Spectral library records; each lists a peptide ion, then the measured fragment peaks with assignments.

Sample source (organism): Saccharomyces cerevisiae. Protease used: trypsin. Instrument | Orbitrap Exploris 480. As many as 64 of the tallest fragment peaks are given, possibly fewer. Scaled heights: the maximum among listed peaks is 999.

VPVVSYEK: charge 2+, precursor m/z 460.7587
126.055,77
129.103,293 y1-H2O+
130.087,188 y1-NH3+
136.076,190 immonium Y
144.066,156
144.934,70
147.113,291 y1+
147.455,74
169.134,975 a2+
189.089,149
197.128,705 b2+
212.489,347
240.134,70
258.146,77 y2-H2O+
276.154,79 y2+
296.196,99 b3+
302.349,174
302.385,82
347.233,106
380.149,103
383.225,81
411.223,709 y7++
439.221,179 y3+
479.213,112 int(VSYE)
526.251,410 y4+
575.340,89
625.318,999 y5+
704.385,132
724.387,699 y6+
821.434,400 y7+
822.453,125
Assignment confidence: 99%

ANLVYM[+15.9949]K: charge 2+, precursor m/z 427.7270
110.072,404
120.081,189
127.087,164
129.103,535 y1-H2O+
130.086,287 y1-NH3+
136.076,534 immonium Y
141.066,341
147.113,451 y1+
155.082,176
158.092,168 a2+
169.061,449 b2-NH3+
170.119,408
175.119,133
186.087,999 b2+
213.180,367
230.081,281
230.151,352 y2-CH4SO+
237.723,116
244.166,336
254.151,488
255.160,128
258.170,482
266.984,442
282.147,171 b3-NH3+
294.150,437 y2+
299.172,264 b3+
302.364,291
311.107,324
353.219,508
367.971,217
376.223,177 int(LVY)
393.213,724 y3-CH4SO+
457.211,909 y3+
492.283,323 y4-CH4SO+
512.176,121
515.315,132
556.280,432 y4+
605.365,272 y5-CH4SO+
669.368,166 y5+
697.396,216
702.394,166
740.437,147
870.145,156
870.323,175
Assignment confidence: 99%

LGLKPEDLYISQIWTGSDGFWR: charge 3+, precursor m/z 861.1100
101.072,80 immonium Q
120.081,184 immonium F
129.103,307
130.065,140
136.076,565 immonium Y
159.092,293 immonium W
175.119,163 y1+
199.107,113 int(PE-CO)
201.123,62 int(IS)
216.098,345 int(SQ)
227.102,181 int(PE)
244.165,126
277.154,81 int(LY)
284.163,54
302.349,200
329.182,100 int(ISQ)
342.131,57 int(PED)
361.198,85 y2+
405.705,55
412.289,67 b4+
455.212,92 int(PEDL)
515.286,173 b9++
565.288,574 y4+
606.332,70 b11-H2O++
618.275,90 int(PEDLY)
680.315,70 y5+
700.325,98
731.204,55
731.354,62
753.415,58 b7+
767.341,136 y6+
824.366,707 y7+
866.498,473 b8+
925.416,793 y8+
945.436,82
946.464,69
1029.562,906 b9+
1060.470,90
1093.485,106 y9-H2O+
1111.495,999 y9+
1111.750,102
1142.639,136 b10+
1173.548,83
1224.584,205 y10+
1226.585,88
1439.661,107 y12+
1470.828,68 b13+
Assignment confidence: 99%